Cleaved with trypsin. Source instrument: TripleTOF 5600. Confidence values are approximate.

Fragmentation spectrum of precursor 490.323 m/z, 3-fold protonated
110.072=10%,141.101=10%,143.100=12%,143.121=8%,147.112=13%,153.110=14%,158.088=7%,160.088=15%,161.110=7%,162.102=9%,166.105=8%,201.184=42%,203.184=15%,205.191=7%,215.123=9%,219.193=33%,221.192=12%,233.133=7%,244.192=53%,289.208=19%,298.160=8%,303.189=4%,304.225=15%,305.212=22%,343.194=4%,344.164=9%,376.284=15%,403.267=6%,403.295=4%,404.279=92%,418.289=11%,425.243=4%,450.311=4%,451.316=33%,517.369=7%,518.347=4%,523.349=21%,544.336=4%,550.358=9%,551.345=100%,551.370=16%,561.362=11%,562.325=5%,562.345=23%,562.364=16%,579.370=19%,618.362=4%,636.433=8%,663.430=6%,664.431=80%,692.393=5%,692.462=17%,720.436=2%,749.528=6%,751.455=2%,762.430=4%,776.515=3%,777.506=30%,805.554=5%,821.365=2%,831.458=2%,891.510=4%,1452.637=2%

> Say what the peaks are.
451.32 y1 +K[+304.2054], 579.37 y2 +Q, 692.46 y3 +L, 805.55 y4 +L, 404.28 b1 +[+304.2054]-V, 551.35 b2 +F, 664.43 b3 +L, 777.51 b4 +L, 561.36 y2-H2O, 562.35 y2-NH3, 376.28 a1, 523.35 a2, 636.43 a3, 305.21 cleaved tag

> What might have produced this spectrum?
  [+304.2054]-VFLLLQK[+304.2054], 99%